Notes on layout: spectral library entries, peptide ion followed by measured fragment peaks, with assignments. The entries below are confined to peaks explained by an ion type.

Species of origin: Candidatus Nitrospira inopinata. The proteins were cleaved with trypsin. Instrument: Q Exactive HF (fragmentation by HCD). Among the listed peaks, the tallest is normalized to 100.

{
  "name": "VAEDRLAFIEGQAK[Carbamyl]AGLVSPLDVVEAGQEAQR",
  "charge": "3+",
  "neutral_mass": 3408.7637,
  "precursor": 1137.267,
  "Mz": [1912.037,1839.968,1838.965,1767.929,1642.859,1597.822,1572.829,1571.822,1498.752,1411.720,1400.723,1372.724,1329.684,1314.666,1201.586,1144.603,1116.605,1086.555,1015.560,987.481,902.476,888.418,850.444,759.376,755.407,706.364,700.864,688.339,631.316,503.259,425.241,413.204,374.215,326.172],
  "i": [8,14,10,20,6,37,9,8,100,89,19,8,18,7,25,27,6,27,28,42,20,41,7,35,19,8,8,32,6,7,10,9,12,18],
  "ann": ["b18","y18 isotope","y18","y17","b15","y15","b14 isotope","b14","y14","y13","b13","a13","b12","y12","y11","b10","a10","y10","b9","y9","b8","y8","b16++","y7","b7","y13++","b13++","y6","y5","y4","internal PLDV","internal SPLD","y3","internal PLD"]
}
Chance of being right: 0.90

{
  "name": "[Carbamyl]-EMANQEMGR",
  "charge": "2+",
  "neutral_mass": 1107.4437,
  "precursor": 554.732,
  "Mz": [936.404,805.364,788.337,734.326,717.300,620.283,603.257,492.225,375.134,363.182,304.097,276.102,243.109,232.141,203.085,175.119,175.091,173.056,158.093,145.061,112.088,104.054,102.056,84.045],
  "i": [24,43,10,40,14,17,6,19,5,22,24,5,5,21,5,26,6,100,6,33,7,29,34,13],
  "ann": ["y8","y7","y7-NH3","y6","y6-NH3","y5","y5-NH3","y4","b3","y3","b2","a2","internal NQ","y2","internal MA","y1","internal MA-CO","b1","y1-NH3","a1","Imm-R-NH3","Imm-M","Imm-E","Imm-E-H2O"]
}
Chance of being right: 0.90

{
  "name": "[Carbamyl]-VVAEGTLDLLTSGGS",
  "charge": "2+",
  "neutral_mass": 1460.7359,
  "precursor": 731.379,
  "Mz": [695.372,600.300,582.289,499.253,442.231,408.172,313.187,307.126,300.156,289.115,242.150,220.093,202.083,201.086,171.113,163.071,145.061,143.082,115.087,106.051],
  "i": [11,9,13,11,22,15,57,17,13,11,100,10,47,13,13,17,25,86,50,12],
  "ann": ["b7-H2O","b6","b6-H2O","b5","b4","y5","b3","y4","internal VAE","y4-H2O","b2","y3","y3-H2O","internal AE","internal VA","y2","y2-H2O","b1","a1","y1"]
}
Chance of being right: 0.90

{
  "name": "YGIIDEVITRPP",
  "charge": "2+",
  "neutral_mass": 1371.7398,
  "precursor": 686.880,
  "Mz": [1160.637,1039.580,926.496,811.469,682.425,583.358,470.274,369.225,334.177,245.077,229.119,221.093,213.124,136.076,116.071,102.056],
  "i": [12,54,100,42,45,62,36,16,58,16,13,46,53,34,13,12],
  "ann": ["b10","y9","y8","y7","y6","y5","y4","y3","b3","internal DE","internal ID","b2","y2","Imm-Y","y1","Imm-E"]
}
Chance of being right: 0.99